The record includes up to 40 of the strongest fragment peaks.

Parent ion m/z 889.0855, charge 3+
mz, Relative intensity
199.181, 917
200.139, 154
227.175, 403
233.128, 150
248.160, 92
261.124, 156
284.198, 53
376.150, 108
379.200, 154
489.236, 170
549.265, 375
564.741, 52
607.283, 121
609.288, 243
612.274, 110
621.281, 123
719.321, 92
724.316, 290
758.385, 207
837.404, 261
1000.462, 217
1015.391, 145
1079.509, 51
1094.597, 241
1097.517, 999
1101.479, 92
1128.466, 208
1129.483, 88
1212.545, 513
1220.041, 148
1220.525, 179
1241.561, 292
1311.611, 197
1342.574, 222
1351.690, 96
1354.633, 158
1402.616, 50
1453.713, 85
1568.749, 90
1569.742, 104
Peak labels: a2 199.18 | b2 227.18 | internal-PY-CO 233.13 | y2 248.16 | internal-PY 261.12 | internal-DPY 376.15 | y3 379.20 | internal-DPYL 489.24 | y9++ 549.27 | y5 609.29 | b13-H2O++ 612.27 | b13++ 621.28 | internal-PYLDTE 719.32 | y6 724.32 | y7 837.40 | y8 1000.46 | b21++ 1079.51 | y9 1097.52 | y10 1212.55 | y23++ 1220.04 | b13 1241.56 | y11 1311.61 | b14 1354.63 | b15 1453.71 | b16 1568.75 | b16 M+1 1569.74
Proposed peptide: LIADGSTHC[+57.0215]GTAGLVDPYLDTEMTK
Confidence in the match: firm
Modifications: carbamidomethylation on C9; Calculated mass: 2664.2411 Da; Intensity explained: 77%; Cleavages seen: 12 of 24; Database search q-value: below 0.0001; Source protein: Amidohydrolase 3 domain-containing protein (NEMVEDRAFT_v1g237634, A7T0L2); Protein's organism: Nematostella vectensis; Precursor neutral mass: 2664.235 Da; Order taken from the database: A3-G13, T24-K25

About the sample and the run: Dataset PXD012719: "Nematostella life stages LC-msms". The sample was taken from Nematostella vectensis. Cleaved with trypsin. The mass spectrometer used was Q Exactive, with HCD as the fragmentation method.